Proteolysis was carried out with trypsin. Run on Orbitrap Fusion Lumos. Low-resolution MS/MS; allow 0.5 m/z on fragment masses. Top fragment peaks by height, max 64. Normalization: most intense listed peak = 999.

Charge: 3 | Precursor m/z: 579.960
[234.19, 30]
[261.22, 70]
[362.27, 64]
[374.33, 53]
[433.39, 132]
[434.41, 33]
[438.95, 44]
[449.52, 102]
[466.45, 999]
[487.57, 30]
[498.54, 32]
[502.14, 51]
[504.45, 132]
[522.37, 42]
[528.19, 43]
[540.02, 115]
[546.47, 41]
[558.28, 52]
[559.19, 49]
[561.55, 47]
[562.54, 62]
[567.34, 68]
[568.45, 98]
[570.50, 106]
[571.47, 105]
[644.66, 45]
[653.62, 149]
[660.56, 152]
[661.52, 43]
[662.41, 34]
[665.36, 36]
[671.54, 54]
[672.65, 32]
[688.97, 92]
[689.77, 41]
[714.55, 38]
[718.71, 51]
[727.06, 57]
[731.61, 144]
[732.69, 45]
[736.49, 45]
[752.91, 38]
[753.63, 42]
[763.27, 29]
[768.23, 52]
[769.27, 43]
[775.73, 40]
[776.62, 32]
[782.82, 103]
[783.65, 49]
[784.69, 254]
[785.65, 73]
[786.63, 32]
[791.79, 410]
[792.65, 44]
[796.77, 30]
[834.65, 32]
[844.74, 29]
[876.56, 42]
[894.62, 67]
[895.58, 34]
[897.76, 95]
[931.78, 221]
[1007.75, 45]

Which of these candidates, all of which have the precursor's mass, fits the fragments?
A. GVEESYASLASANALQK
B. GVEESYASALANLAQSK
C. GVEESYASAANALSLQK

Choose B, GVEESYASALANLAQSK. The b and y ions that match come to 9 for A, 15 for B and 8 for C.

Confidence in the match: 0.99
Ion assignments:
y3 362.27
y4 433.39
y4 M+1 434.41
y9-H2O 2+ 449.52
b10 2+ 504.45
b11 2+ 540.02
y5 546.47
b13 2+ or y13-H2O 2+ 653.62
y6 660.56
y6 M+1 661.52
b6 665.36
b14 2+ 688.97
y7-NH3 714.55
y14 2+ 727.06
y7 731.61
y7 M+1 732.69
b7 736.49
y15 2+ 791.79
y8 844.74
b9-H2O 876.56
b9 894.62
b9 M+1 895.58
b10 1007.75